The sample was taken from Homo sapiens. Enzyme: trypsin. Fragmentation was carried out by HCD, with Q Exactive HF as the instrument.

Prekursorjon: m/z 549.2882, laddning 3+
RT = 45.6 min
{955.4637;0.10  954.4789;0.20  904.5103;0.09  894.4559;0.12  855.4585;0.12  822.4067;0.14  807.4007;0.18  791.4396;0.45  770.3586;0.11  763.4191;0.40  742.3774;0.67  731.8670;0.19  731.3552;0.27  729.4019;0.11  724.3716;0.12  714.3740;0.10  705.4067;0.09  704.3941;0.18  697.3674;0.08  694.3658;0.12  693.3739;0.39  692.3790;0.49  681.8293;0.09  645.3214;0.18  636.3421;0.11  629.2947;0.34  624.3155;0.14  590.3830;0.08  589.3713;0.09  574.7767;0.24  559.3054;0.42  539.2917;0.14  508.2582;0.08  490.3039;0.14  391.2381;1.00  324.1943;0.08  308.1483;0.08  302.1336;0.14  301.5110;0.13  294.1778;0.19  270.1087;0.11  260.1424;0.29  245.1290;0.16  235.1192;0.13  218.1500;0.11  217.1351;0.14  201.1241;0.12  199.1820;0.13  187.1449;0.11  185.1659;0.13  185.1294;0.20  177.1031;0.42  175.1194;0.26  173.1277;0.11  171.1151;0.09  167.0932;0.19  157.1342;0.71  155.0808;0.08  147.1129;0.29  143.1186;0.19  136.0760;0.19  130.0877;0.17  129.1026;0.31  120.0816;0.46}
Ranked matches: {"AIVDVH[+57.0215]FDPTTAFR": "75%"}
Fragment ions:
157.13	a2+
692.38	b6+
120.08	immonium F
731.36	y12++
175.12	y1+
574.78	y9++
185.13	b2+
954.48	b8+
807.40	y7+
624.32	y10++
681.83	y11++